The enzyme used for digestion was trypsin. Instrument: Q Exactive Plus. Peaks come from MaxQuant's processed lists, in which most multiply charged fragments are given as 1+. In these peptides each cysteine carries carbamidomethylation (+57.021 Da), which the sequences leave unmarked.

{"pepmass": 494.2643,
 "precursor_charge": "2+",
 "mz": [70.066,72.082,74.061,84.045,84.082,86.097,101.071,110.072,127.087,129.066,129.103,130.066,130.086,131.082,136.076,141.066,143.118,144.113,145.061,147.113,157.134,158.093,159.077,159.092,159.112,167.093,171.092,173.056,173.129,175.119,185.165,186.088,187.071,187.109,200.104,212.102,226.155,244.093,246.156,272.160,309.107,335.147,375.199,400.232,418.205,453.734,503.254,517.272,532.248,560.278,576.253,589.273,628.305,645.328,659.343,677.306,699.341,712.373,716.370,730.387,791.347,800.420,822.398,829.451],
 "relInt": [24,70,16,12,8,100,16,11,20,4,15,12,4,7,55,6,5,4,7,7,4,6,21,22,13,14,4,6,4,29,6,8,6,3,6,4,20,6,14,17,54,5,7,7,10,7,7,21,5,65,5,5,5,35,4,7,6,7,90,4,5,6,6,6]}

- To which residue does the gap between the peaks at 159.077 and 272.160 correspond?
  gap=113.083; residue=leucine or isoleucine (L/I); residue mass=113.084

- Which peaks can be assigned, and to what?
  175.12 (y1); 418.21 (y3); 517.27 (y4); 645.33 (y5); 716.37 (y6); 829.45 (y7); 159.08 (b2); 272.16 (b3); 158.09 (y1-NH3); 628.31 (y5-NH3); 699.34 (y6-NH3); 141.07 (b2-H2O); 74.06 (a1); 131.08 (a2); 200.10 (internal AQ); 244.09 (internal NE); 72.08 (immonium V); 84.05 (immonium E-H2O); 86.10 (immonium L/I); 101.07 (immonium Q)

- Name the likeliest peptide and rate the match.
  - TGLAQVNER [99%]

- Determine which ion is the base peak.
  The annotation at m/z 86.097 is immonium L/I, which stands for the immonium ion of leucine or isoleucine.

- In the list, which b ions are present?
  b2 and b3.